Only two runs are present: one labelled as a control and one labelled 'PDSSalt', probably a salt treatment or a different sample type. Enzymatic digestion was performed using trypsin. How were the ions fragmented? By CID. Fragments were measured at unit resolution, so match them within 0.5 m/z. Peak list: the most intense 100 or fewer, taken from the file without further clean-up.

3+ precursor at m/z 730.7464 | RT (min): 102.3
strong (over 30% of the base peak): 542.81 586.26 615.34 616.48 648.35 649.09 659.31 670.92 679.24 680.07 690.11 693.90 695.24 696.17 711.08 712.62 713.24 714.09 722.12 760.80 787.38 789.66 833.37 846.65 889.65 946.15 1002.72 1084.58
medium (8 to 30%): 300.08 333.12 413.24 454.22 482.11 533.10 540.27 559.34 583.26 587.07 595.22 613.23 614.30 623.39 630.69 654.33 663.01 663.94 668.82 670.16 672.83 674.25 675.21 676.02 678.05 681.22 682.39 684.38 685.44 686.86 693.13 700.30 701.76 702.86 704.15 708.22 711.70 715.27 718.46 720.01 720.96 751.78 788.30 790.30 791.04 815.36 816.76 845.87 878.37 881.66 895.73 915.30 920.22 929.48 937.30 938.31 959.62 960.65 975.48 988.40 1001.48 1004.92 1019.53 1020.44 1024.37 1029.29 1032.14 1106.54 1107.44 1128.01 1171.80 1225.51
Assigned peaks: 333.12 = y3 +VSK | 559.34 = y5 +LL | 674.25 = y6 +D | 787.38 = y7 +L | 1084.58 = y10 +PTV | 542.81 = y10++ | 586.26 = y11++ +S | 679.24 = y13++ +SV | 760.80 = y14++ +Y | 789.66 = y15++ +G | 845.87 = y16++ +L | 889.65 = y17++ +S | 946.15 = y18++ +L | 1002.72 = y19++ +L | 300.08 = b3 +DAL | 413.24 = b4 +L | 613.23 = b6 +SL | 833.37 = b8 +GY | 1019.53 = b10 +SV | 1106.54 = b11 +S | 929.48 = b18++ | 815.36 = b8-H2O | 788.30 = y7 M+1 | 1020.44 = b10 M+1 | 1107.44 = b11 M+1
Proposed peptide: DALLSLGYSVSPTVLDLLVSK
Estimated probability: 99%
Modified residues: none
Monoisotopic mass: 2189.2195 Da
Stretches of unproven order: D1-A2, S9-V10, P12-V14, V19-K21